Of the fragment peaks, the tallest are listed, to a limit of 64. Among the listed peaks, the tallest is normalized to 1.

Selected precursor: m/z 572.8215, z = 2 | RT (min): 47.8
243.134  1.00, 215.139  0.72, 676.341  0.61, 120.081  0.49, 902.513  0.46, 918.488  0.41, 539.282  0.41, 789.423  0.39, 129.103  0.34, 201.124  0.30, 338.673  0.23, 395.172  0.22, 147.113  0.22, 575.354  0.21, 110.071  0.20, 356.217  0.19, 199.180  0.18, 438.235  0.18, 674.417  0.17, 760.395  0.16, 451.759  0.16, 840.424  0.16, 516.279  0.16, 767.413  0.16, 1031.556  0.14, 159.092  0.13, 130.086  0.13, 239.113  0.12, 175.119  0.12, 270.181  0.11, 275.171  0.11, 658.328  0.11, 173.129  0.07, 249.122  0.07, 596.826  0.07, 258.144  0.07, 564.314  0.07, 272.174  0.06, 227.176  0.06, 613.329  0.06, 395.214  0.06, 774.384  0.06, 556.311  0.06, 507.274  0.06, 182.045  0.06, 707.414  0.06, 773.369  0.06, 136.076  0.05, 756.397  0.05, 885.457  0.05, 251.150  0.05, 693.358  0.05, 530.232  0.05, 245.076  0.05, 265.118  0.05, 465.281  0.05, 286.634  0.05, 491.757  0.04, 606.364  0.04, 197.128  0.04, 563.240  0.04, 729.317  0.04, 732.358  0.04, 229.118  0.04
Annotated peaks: immonium H = 110.071, y1-H2O = 129.103, y1-NH3 = 130.086, immonium Y = 136.076, y1 = 147.113, int(IL-CO) = 199.180, a2 = 215.139, int(IL) = 227.176, int(HT) = 239.113, b2 = 243.134, int(LH) = 251.150, y2-NH3 = 258.144, int(TY) = 265.118, y2 = 275.171, y5^2 = 338.673, b3 = 356.217, y6^2 = 395.214, y3 = 438.235, y7^2 = 451.759, int(ILHT) = 465.281, y8-H2O^2 = 507.274, y8^2 = 516.279, int(HTYQ) = 530.232, y4 = 539.282, precursor-NH3^2 = 564.314, b5 = 606.364, y5-H2O = 658.328, y5 = 676.341, b6 = 707.414, y6 = 789.423, y7 = 902.513, y8 = 1031.556
Likeliest peptide: LEILHTYQK [almost certain]
Modified residues: none
Formula: C53H85N13O15
Theoretical neutral mass: 1143.6288 Da
Mass error: -0.3 ppm
Backbone bonds with an ion: 8 of 8
Neutral mass: 1143.628 Da
Stretches of unproven order: none

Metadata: This sample is of Homo sapiens origin. Ion dissociation was performed by HCD.